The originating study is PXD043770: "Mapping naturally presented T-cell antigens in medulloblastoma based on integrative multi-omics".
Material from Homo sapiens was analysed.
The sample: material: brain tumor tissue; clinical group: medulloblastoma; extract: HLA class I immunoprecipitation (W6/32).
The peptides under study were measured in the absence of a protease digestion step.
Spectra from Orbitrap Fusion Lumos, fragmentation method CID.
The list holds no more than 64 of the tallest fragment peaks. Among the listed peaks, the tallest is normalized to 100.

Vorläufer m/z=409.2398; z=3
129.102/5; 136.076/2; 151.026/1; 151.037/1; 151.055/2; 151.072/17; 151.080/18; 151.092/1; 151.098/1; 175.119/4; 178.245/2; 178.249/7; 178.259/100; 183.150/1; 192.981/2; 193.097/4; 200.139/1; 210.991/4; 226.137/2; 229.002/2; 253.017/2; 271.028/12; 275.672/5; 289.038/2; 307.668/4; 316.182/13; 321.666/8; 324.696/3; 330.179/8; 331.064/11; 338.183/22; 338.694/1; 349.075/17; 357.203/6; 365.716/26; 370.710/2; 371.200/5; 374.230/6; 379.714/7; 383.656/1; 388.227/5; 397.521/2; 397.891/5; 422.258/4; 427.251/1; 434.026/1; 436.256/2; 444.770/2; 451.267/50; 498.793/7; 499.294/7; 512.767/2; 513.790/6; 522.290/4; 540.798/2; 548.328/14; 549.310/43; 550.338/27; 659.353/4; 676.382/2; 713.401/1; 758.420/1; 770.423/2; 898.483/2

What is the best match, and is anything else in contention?
KAKQGYVIYR (very strong, 99%)

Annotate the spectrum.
[(136.076, "Y immonium"), (175.119, "y1"), (200.139, "b2"), (226.137, "y3++"), (275.672, "y4++"), (330.179, "b6-NH3++"), (338.183, "y2"), (338.694, "b6++"), (357.203, "y5++"), (379.714, "b7-NH3++"), (388.227, "b7++"), (436.256, "b8-NH3++"), (444.770, "b8++"), (451.267, "y3"), (513.790, "y8++"), (540.798, "y9-NH3++"), (549.310, "y9++"), (550.338, "y4"), (659.353, "b6-NH3"), (676.382, "b6"), (713.401, "y5"), (758.420, "b7-NH3"), (770.423, "y6"), (898.483, "y7")]

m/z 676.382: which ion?
The ion at m/z 676.382 is b6, corresponding to the first 6 residues (KAKQGY), charge 1+.

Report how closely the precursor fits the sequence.
Theory gives m/z 409.2399; the error is then -0.3 ppm.